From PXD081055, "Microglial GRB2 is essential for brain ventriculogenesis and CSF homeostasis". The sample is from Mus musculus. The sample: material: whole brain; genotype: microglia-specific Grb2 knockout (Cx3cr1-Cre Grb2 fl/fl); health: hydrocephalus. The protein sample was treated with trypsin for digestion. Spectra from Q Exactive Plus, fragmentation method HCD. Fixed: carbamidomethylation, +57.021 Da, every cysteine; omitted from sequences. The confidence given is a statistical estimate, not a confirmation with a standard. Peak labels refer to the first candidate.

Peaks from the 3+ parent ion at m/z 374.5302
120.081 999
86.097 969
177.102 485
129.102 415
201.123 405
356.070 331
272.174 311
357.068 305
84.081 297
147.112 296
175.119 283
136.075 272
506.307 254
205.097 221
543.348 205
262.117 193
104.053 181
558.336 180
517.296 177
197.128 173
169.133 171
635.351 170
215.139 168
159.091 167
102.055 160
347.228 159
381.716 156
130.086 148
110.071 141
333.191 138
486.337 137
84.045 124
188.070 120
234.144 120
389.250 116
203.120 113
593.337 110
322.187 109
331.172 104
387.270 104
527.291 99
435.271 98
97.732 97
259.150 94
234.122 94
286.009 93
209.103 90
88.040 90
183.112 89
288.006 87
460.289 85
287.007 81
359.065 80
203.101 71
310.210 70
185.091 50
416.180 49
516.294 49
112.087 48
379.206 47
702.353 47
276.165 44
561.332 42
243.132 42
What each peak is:
175.119  y1 +R
272.174  y2 +P
558.336  y5 +GTK
381.716  y7^2 +GF
88.040  a1
201.123  a2
262.117  int GFG
84.081  immonium K-NH3
86.097  immonium L/I
104.053  immonium M
112.087  immonium R-NH3
120.081  immonium F
Sequences that fit:
1. DLMGFGTKPR [65%]
2. SSRPVFDWK [15%]
3. other [20%]
Observed mass: 1120.569 Da